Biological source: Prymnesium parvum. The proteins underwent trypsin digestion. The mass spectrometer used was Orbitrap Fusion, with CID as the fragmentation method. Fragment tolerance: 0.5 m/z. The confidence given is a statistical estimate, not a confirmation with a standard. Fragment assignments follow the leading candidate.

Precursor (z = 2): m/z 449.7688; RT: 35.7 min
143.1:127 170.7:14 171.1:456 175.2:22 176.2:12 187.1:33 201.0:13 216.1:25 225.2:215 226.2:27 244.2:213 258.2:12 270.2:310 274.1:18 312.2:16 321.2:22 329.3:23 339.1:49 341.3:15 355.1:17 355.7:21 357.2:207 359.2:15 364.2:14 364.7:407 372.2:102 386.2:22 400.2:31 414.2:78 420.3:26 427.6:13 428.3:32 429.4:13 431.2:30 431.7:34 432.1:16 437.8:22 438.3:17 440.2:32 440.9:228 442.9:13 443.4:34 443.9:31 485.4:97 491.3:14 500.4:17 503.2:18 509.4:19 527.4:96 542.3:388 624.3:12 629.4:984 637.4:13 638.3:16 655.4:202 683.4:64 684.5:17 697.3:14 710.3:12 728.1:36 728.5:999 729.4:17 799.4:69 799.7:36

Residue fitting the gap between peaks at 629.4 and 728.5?
The gap equals 99.1 and corresponds to valine (V), which has a residue mass of 99.1.

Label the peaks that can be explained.
244.2 y2, 372.2 y3, 485.4 y4, 542.3 y5, 629.4 y6, 728.5 y7, 364.7 y7(2+), 400.2 y8(2+), 171.1 b2, 270.2 b3, 357.2 b4, 414.2 b5, 527.4 b6, 655.4 b7, 339.1 b4-H2O, 143.1 a2, 329.3 a4, 386.2 a5, 440.9 precursor-H2O(2+), 729.4 y7 13C

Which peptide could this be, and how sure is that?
{"VAVSGLQPK": "99%"}

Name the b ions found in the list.
b2, b3, b4, b5, b6 and b7.

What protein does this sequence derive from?
Rubredoxin-like domain-containing protein (AB1Y20_018277, A0AB34JP58), residues 60 to 68.